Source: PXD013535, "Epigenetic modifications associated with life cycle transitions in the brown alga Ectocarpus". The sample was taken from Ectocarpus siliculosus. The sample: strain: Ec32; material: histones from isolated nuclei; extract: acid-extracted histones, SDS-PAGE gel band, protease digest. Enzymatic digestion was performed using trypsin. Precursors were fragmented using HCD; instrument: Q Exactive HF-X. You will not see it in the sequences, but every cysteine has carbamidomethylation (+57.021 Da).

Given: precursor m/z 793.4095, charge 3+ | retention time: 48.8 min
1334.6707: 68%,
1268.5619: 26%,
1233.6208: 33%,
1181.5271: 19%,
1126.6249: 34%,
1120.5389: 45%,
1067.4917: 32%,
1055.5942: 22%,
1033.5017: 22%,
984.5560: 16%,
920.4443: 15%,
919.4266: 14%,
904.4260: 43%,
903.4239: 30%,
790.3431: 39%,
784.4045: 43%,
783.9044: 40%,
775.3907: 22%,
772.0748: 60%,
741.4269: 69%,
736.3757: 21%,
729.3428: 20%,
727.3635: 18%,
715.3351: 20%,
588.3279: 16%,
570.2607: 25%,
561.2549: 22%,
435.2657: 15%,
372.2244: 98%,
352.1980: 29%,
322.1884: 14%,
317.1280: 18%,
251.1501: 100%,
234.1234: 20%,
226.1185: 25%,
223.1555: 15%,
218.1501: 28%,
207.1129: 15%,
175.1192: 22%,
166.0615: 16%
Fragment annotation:
y_2: 218.1501
y_8: 741.4269
y_9^2: 435.2657
y_10: 984.5560
y_11: 1055.5942
y_12: 1126.6249
b_10^2: 570.2607
b_10-18^2: 561.2549
a_2: 207.1129
precursor-64^3: 772.0748
ID: AYSLRDAM(+15.99)NTLAADKPQAAGVAK - 0.90
Elemental formula: C101H168N30O34S; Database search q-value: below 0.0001; From protein: Extrinsic protein in photosystem II (Esi_0099_0089, D8LUC2); Position in protein: 152-174